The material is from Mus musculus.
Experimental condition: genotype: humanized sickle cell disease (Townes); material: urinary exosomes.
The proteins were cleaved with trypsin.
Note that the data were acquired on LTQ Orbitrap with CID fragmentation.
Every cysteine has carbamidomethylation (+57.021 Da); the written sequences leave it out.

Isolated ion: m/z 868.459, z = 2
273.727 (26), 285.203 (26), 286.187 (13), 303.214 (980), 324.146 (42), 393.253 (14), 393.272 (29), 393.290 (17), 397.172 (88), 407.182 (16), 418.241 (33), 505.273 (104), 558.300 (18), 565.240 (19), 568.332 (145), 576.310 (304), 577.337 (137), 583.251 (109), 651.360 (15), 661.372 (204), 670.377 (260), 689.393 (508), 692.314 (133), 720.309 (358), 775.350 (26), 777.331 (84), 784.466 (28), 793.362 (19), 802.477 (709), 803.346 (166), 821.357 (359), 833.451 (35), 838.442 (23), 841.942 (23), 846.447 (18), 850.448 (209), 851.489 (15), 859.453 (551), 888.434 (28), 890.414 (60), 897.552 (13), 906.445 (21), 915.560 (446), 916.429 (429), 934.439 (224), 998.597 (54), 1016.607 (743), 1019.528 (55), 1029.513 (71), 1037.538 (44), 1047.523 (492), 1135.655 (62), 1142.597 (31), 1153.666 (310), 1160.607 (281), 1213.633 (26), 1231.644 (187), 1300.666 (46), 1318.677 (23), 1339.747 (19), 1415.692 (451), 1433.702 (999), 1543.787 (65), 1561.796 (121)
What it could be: {"IN[-17.0265]GEWHTIILASDKR": "70%"}
Ions assigned: 1433.70 b13, 303.21 y2, 1016.61 y9, 802.48 y7, 859.45 precursor-H2O²⁺, 689.39 y6, 1047.52 b9, 1415.69 b13-H2O, 915.56 y8, 916.43 b8-H2O, 821.36 b7, 720.31 b6, 1153.67 y10, 576.31 y5, 1160.61 b10, 670.38 y11²⁺, 934.44 b8, 661.37 y11-H2O²⁺, 1231.64 b11, 803.35 b7-H2O, 568.33 y10-H2O²⁺, 577.34 y10²⁺, 692.31 a6, 1561.80 b14, 583.25 b5, 505.27 y4, 397.17 b4, 1029.51 b9-H2O, 1543.79 b14-H2O, 1135.66 y10-H2O, 1019.53 a9, 998.60 y9-H2O, 1300.67 b12-H2O, 324.15 int. WH, 418.24 y3, 1142.60 b10-H2O, 784.47 y7-H2O, 1213.63 b11-H2O, 285.20 y2-H2O, 1318.68 b12, 906.45 a8, 793.36 a7, 565.24 b5-H2O, 1339.75 y11, 558.30 y5-H2O, 897.55 y8-H2O, 286.19 y2-NH3